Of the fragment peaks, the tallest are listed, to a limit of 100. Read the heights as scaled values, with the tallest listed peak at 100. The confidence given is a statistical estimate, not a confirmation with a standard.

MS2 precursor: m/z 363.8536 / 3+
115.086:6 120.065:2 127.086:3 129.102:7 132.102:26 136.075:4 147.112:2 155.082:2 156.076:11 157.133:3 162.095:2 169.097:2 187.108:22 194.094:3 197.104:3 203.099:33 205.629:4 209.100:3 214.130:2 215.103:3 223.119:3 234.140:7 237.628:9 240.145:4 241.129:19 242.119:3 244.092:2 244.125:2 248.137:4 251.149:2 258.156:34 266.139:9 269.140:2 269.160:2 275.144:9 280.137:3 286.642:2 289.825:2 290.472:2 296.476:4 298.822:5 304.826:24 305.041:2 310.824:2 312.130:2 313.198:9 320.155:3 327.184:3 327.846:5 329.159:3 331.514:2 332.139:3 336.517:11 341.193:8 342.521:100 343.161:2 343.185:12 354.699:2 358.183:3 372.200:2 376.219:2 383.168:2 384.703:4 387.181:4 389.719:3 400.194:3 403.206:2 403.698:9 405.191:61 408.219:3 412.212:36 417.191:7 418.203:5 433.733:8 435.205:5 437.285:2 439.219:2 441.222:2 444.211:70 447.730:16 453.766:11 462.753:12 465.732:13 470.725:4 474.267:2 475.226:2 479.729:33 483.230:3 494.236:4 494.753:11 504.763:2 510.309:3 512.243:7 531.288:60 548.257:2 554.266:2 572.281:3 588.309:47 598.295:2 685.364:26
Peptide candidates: {"TRM(ox)PGGRDAL": 0.99}
Formula: C43H76N16O15S
Calculated mass: 1088.5397 Da
Mass error: -0.6 ppm
Explained intensity: 62%
Bond coverage: 8 of 9
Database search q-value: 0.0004
From protein: Collagen alpha-1(VI) chain (COL6A1, P12109)
Position in protein: 104-113
Order taken from the database: R7-D8
Fragment ions: 127.086 = int(PG-CO) | 132.102 = y1 | 155.082 = int(PG) | 194.094 = b3-H2O²⁺ | 203.099 = b3²⁺ | 214.130 = int(GR) | 240.145 = b2-H2O | 241.129 = b2-NH3 | 258.156 = b2 | 280.137 = b5²⁺ | 329.159 = int(GRD) | 341.193 = b3-CH4SO | 342.521 = precursor-CH4SO³⁺ | 343.185 = y7²⁺ | 387.181 = b3-H2O | 400.194 = int(GRDA) | 405.191 = b3 | 435.205 = b8-H2O²⁺ | 444.211 = b8²⁺ | 462.753 = y9-CH4SO²⁺ | 470.725 = b9-H2O²⁺ | 474.267 = y4 | 479.729 = b9²⁺ | 483.230 = int(PGGRD) | 494.753 = y9²⁺ | 531.288 = y5 | 554.266 = int(PGGRDA) | 588.309 = y6 | 685.364 = y7

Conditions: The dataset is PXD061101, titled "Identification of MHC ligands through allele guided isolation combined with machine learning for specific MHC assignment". The sample was taken from Homo sapiens. The study tests how the acetonitrile concentration used to elute MHC class I ligands from C18 cartridges changes which ligands are recovered, including modified peptides and allele-specific ligands. Immunoprecipitated MHC eluates from one cell line lysate were split and eluted with 5%, 20%, 35%, 50% acetonitrile or a sequential mix. The data also support a new MHC class I ligand prediction algorithm. Sample conditions: strain: LP-1; material: cell line MHC class I immunopeptides; extract: 50% acetonitrile C18 elution. No protease digestion was performed before the peptides were measured. The measurements used Q Exactive as the mass spectrometer and HCD for fragmentation.